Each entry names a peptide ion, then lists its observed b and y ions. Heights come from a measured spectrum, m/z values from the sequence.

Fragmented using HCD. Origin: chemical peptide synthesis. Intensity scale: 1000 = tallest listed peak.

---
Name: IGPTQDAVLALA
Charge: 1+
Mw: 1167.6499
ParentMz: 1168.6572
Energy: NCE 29
ions:
- {MZ: 497.2718, h: 140, annotation: "b5"}
- {MZ: 612.2988, h: 510, annotation: "b6"}
- {MZ: 683.3359, h: 370, annotation: "b7"}
- {MZ: 782.4043, h: 1000, annotation: "b8"}
- {MZ: 895.4883, h: 430, annotation: "b9"}
- {MZ: 966.5255, h: 880, annotation: "b10"}
- {MZ: 1079.6095, h: 370, annotation: "b11"}

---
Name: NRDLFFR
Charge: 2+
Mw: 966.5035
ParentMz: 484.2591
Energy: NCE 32
ions:
- {MZ: 175.1190, h: 1000, annotation: "y1"}
- {MZ: 271.1513, h: 167, annotation: "b2"}
- {MZ: 322.1874, h: 167, annotation: "y2"}
- {MZ: 386.1783, h: 667, annotation: "b3"}
- {MZ: 469.2558, h: 333, annotation: "y3"}
- {MZ: 499.2623, h: 333, annotation: "b4"}
- {MZ: 582.3398, h: 833, annotation: "y4"}
- {MZ: 646.3307, h: 1000, annotation: "b5"}
- {MZ: 697.3668, h: 833, annotation: "y5"}
- {MZ: 793.3992, h: 500, annotation: "b6"}

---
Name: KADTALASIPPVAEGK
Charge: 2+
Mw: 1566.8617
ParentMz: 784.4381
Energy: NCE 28
ions:
- {MZ: 147.1128, h: 30, annotation: "y1"}
- {MZ: 200.1394, h: 30, annotation: "b2"}
- {MZ: 204.1343, h: 140, annotation: "y2"}
- {MZ: 315.1663, h: 120, annotation: "b3"}
- {MZ: 333.1768, h: 70, annotation: "y3"}
- {MZ: 404.2140, h: 120, annotation: "y4"}
- {MZ: 416.2140, h: 20, annotation: "b4"}
- {MZ: 487.2511, h: 80, annotation: "b5"}
- {MZ: 533.3006, h: 10, annotation: "b11(2+)"}
- {MZ: 600.3351, h: 200, annotation: "y6"}
- {MZ: 671.3723, h: 130, annotation: "b7"}
- {MZ: 697.3879, h: 1000, annotation: "y7"}
- {MZ: 758.4043, h: 100, annotation: "b8"}
- {MZ: 810.4720, h: 80, annotation: "y8"}
- {MZ: 871.4883, h: 340, annotation: "b9"}
- {MZ: 897.5040, h: 180, annotation: "y9"}
- {MZ: 968.5411, h: 270, annotation: "y10"}
- {MZ: 1081.6252, h: 120, annotation: "y11"}
- {MZ: 1152.6624, h: 50, annotation: "y12"}
- {MZ: 1164.6624, h: 40, annotation: "b12"}
- {MZ: 1235.6995, h: 20, annotation: "b13"}
- {MZ: 1253.7100, h: 40, annotation: "y13"}
- {MZ: 1364.7421, h: 30, annotation: "b14"}
- {MZ: 1368.7369, h: 30, annotation: "y14"}
- {MZ: 1421.7634, h: 10, annotation: "b15"}
- {MZ: 1439.7740, h: 30, annotation: "y15"}

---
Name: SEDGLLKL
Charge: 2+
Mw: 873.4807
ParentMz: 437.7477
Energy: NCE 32
ions:
- {MZ: 132.1019, h: 150, annotation: "y1"}
- {MZ: 217.0819, h: 830, annotation: "b2"}
- {MZ: 260.1969, h: 910, annotation: "y2"}
- {MZ: 332.1089, h: 120, annotation: "b3"}
- {MZ: 373.2809, h: 320, annotation: "y3"}
- {MZ: 389.1303, h: 70, annotation: "b4"}
- {MZ: 486.3650, h: 50, annotation: "y4"}
- {MZ: 502.2144, h: 60, annotation: "b5"}
- {MZ: 543.3865, h: 310, annotation: "y5"}
- {MZ: 658.4134, h: 1000, annotation: "y6"}
- {MZ: 743.3934, h: 60, annotation: "b7"}
- {MZ: 787.4560, h: 100, annotation: "y7"}

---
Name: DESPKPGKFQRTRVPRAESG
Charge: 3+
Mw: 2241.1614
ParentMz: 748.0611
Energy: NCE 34
ions:
- {MZ: 245.0768, h: 500, annotation: "b2"}
- {MZ: 332.1089, h: 100, annotation: "b3"}
- {MZ: 794.9370, h: 50, annotation: "y14(2+)"}
- {MZ: 813.9391, h: 50, annotation: "b14(2+)"}
- {MZ: 843.4633, h: 1000, annotation: "y15(2+)"}
- {MZ: 907.5108, h: 100, annotation: "y16(2+)"}
- {MZ: 956.0372, h: 250, annotation: "y17(2+)"}
- {MZ: 999.5532, h: 100, annotation: "y18(2+)"}

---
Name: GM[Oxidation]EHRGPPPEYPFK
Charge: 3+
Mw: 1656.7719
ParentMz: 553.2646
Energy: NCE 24
ions:
- {MZ: 147.1128, h: 460, annotation: "y1"}
- {MZ: 205.0641, h: 230, annotation: "b2"}
- {MZ: 314.1370, h: 60, annotation: "b5(2+)"}
- {MZ: 342.6477, h: 190, annotation: "b6(2+)"}
- {MZ: 391.1741, h: 600, annotation: "b7(2+)"}
- {MZ: 391.2340, h: 230, annotation: "y3"}
- {MZ: 439.2263, h: 80, annotation: "y7(2+)"}
- {MZ: 439.7005, h: 570, annotation: "b8(2+)"}
- {MZ: 487.7527, h: 90, annotation: "y8(2+)"}
- {MZ: 594.3140, h: 320, annotation: "y10(2+)"}
- {MZ: 627.2668, h: 100, annotation: "b5"}
- {MZ: 634.2798, h: 720, annotation: "b11(2+)"}
- {MZ: 662.8435, h: 610, annotation: "y11(2+)"}
- {MZ: 682.8062, h: 320, annotation: "b12(2+)"}
- {MZ: 727.3647, h: 1000, annotation: "y12(2+)"}
- {MZ: 756.3405, h: 820, annotation: "b13(2+)"}
- {MZ: 780.3926, h: 590, annotation: "y6"}
- {MZ: 877.4454, h: 640, annotation: "y7"}